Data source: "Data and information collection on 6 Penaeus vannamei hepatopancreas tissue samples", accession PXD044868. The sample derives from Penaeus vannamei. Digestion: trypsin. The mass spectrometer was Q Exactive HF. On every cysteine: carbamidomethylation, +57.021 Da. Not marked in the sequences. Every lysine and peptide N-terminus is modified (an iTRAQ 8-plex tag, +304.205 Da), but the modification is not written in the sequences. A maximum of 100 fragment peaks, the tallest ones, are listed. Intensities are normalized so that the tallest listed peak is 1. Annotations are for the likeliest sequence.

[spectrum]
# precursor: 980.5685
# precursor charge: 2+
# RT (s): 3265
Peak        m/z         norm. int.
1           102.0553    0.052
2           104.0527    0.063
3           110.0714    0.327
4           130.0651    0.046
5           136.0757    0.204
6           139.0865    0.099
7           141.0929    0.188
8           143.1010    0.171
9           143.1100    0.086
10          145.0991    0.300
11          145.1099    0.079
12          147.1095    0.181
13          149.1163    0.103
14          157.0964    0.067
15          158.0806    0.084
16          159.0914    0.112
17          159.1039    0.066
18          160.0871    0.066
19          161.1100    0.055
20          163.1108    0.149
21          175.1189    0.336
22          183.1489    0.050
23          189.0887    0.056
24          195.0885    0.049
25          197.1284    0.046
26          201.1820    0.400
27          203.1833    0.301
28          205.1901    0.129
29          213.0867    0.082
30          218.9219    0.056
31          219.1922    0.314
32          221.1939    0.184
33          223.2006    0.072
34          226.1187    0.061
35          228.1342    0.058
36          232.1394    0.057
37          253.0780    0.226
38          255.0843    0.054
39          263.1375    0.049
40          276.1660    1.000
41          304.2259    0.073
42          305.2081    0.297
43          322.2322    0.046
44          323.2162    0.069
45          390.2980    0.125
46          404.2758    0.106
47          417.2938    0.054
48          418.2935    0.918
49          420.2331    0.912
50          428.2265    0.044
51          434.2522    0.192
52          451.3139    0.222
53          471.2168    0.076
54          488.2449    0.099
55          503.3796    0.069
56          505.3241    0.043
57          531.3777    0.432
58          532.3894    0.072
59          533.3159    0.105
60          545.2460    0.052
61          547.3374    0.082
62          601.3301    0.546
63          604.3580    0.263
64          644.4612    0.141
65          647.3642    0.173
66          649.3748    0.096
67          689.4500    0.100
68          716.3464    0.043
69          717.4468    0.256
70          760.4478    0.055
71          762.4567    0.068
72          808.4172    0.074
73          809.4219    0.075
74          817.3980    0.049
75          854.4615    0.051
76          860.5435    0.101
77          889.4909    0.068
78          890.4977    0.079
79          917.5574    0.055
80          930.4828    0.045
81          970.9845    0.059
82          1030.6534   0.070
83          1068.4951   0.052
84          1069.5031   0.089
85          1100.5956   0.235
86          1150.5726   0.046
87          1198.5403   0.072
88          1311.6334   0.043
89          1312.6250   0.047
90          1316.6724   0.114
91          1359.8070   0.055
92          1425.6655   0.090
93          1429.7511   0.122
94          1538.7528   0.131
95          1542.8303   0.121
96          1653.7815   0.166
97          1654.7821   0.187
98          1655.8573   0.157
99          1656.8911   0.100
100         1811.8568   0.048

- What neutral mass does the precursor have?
  From (m/z − 1.00728) × 2 we get 1959.122 Da.

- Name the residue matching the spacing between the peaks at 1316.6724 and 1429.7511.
  The residue mass of leucine or isoleucine (L/I) is 113.0841, which matches the gap of 113.0787.

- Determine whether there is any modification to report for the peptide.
  No, none.

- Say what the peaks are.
  175.1189 y1, 276.1660 y2, 488.2449 y4, 601.3301 y5, 716.3464 y6, 817.3980 y7, 930.4828 y8, 1100.5956 y10, 1316.6724 y12, 1429.7511 y13, 1542.8303 y14, 418.2935 b1, 531.3777 b2, 644.4612 b3, 860.5435 b5, 917.5574 b6, 1030.6534 b7, 1359.8070 b10, 471.2168 y4-NH3, 390.2980 a1, 503.3796 a2

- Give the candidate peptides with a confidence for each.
  LIITDGIITDLPDTR (0.99)

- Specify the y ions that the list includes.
  y1, y2, y4, y5, y6, y7, y8, y10, y12, y13 and y14.

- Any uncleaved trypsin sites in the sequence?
  There are none.

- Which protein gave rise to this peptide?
  Copine-3 (C7M84_000855, A0A423TVC8), residues 726 to 740.